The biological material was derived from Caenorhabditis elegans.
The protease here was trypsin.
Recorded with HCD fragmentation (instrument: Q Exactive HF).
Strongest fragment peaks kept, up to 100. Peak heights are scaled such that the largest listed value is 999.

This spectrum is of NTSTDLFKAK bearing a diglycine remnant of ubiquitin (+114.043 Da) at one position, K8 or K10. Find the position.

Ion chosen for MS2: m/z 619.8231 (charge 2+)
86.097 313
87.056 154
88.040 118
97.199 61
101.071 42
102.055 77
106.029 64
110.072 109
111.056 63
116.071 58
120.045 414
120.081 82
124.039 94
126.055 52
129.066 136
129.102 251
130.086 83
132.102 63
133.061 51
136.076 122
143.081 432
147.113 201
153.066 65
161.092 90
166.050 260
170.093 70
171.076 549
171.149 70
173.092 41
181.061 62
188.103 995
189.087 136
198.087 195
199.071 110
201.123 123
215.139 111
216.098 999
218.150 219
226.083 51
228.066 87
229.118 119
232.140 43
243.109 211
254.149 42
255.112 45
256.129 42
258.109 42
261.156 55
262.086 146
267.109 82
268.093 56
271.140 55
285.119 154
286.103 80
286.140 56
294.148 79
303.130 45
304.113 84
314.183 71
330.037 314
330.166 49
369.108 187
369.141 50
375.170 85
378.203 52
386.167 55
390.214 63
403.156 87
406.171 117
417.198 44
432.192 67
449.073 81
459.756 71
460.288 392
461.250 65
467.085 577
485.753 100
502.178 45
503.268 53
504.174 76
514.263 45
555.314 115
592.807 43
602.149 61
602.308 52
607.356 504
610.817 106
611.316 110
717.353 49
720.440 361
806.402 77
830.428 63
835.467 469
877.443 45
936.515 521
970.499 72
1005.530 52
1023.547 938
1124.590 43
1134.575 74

It is on K8, making the peptide NTSTDLFK(gg)AK. The evidence from y1+ at 147.113 and y2+ at 218.150 fits K8 and not K10.

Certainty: high
Interpreted peaks:
147.113	y1+
218.150	y2+
460.288	y3+
607.356	y4+
720.440	y5+
835.467	y6+
936.515	y7+
1023.547	y8+
1124.590	y9+
216.098	b2+
303.130	b3+
129.102	y1-H2O+
130.086	y1-NH3+
201.123	y2-NH3+
459.756	y7-H2O++
1005.530	y8-H2O+
503.268	y8-H2O++
198.087	b2-H2O+
199.071	b2-NH3+
285.119	b3-H2O+
286.103	b3-NH3+
386.167	b4-H2O+
502.178	b5-NH3+
87.056	a1+
188.103	a2+
610.817	p-H2O++
161.092	internal-TS-CO
171.076	internal-TS-H2O
189.087	internal-TS
229.118	internal-DL
304.113	internal-STD
314.183	internal-K(gg)A
330.166	internal-TDL
390.214	internal-FK(gg)
417.198	internal-STDL
461.250	internal-FK(gg)A
86.097	L/I immonium
88.040	D immonium
120.081	F immonium
611.316	p-H2O++ iso1